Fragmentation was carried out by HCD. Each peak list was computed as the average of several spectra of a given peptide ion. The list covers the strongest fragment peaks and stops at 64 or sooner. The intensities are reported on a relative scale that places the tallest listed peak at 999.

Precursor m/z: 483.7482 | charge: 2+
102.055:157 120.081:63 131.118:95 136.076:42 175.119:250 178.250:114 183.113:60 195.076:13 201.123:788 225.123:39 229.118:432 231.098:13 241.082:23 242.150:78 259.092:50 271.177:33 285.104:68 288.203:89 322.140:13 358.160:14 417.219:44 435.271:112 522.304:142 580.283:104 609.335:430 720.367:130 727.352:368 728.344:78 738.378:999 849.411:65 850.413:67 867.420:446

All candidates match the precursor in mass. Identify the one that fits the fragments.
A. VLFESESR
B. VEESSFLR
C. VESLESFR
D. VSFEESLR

Choice B, VEESSFLR. For the b and y ions, the match counts are 2 for A, 9 for B, 4 for C and 3 for D.

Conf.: firm
Assignments: 102.055 -> imm(E); 120.081 -> imm(F); 175.119 -> y1; 201.123 -> a2; 229.118 -> b2; 231.098 -> internal EE-CO; 241.082 -> internal EE-H2O; 259.092 -> internal EE; 271.177 -> y2-NH3; 288.203 -> y2; 322.140 -> internal SSF; 358.160 -> b3; 435.271 -> y3; 522.304 -> y4; 609.335 -> y5; 720.367 -> y6-H2O; 738.378 -> y6; 849.411 -> y7-H2O; 850.413 -> y7-H2O 13C; 867.420 -> y7